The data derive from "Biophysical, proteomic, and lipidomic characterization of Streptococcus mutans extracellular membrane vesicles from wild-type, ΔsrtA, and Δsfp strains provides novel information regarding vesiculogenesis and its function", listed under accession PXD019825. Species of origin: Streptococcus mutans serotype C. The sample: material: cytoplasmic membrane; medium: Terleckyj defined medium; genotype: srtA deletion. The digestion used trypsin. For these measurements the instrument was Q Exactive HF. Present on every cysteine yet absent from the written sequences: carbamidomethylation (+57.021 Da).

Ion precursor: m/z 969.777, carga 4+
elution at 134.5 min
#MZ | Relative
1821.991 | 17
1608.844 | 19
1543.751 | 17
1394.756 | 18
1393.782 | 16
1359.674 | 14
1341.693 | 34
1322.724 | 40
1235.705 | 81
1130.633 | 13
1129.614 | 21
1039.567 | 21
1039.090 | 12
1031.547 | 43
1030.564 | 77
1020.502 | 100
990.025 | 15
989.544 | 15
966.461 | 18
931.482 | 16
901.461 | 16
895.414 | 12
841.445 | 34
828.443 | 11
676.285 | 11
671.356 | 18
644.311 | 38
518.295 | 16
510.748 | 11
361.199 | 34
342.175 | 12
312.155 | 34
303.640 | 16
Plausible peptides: {"KLAENLDFVVETVVNQVGVNVNTASPALLSHVSGLNK": 0.90}
Molecular formula: C171H283N47O55
Backbone bonds with an ion: 13 of 36
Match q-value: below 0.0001
From protein: RNA-binding transcriptional accessory protein (IGS65_004305, A0AAX1K4J3)
Residues: 460-496
Taxon: Streptococcus mutans
Order not shown by the fragments: K1-D7, E11-Q16, G18-V19, N20-V21, N22-T23, P26-L29, S30-V32, S33-K37
Annotated peaks: y12 (1235.705), b9 (1030.564), y30^3+ (1031.547), y13 (1322.724), b12-H2O (1341.693), y8 (841.445), b10 (1129.614), y16 (1608.844), b12-H2O^2+ (671.356), y18 (1821.991), y5 (518.295), b8 (931.482), y14 (1393.782), y20^2+ (989.544), internal-VNQ (342.175), y21^2+ (1039.090)